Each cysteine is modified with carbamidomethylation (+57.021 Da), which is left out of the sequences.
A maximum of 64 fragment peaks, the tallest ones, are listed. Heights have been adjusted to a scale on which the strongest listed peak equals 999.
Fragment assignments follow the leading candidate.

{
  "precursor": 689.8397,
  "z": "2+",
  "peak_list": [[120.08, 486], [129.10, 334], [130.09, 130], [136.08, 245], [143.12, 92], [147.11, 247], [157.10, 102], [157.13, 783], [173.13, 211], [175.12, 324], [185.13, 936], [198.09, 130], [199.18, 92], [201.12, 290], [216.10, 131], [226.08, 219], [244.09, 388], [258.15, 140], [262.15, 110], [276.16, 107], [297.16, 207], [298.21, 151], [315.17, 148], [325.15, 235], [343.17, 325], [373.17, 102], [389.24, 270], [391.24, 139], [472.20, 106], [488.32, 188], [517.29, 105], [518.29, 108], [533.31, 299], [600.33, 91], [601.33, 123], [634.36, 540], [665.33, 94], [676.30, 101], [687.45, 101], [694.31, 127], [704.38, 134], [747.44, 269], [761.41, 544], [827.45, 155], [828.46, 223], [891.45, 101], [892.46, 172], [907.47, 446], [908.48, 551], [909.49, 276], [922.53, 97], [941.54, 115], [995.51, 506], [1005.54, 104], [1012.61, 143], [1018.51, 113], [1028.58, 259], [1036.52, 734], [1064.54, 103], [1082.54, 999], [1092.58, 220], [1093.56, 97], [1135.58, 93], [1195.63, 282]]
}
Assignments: 175.12 y1 | 262.15 y2 | 533.31 y5 | 634.36 y6 | 747.44 y7 | 907.47 y8 | 1036.52 y9 | 1135.58 y10 | 244.09 b2 | 343.17 b3 | 472.20 b4 | 1018.51 y9-18 | 226.08 b2-18 | 325.15 b3-18 | 216.10 a2 | 315.17 a3
What it could be:
1) [+27.9949]-NTVECITGTISR [toss-up, 60%]
2) NT[+27.9949]VECITGTISR [long shot, 25%]
Precursor neutral mass: 1377.665 Da

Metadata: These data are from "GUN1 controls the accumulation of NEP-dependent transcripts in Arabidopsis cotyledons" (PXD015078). Species: Arabidopsis thaliana. Experimental condition: strain: Col-0; genotype: wild type; material: seedlings (cotyledons); treatment: none (no lincomycin); time: 6 days after sowing; extract: soluble protein fraction. The proteins were cleaved with trypsin. The instrument used was Q Exactive.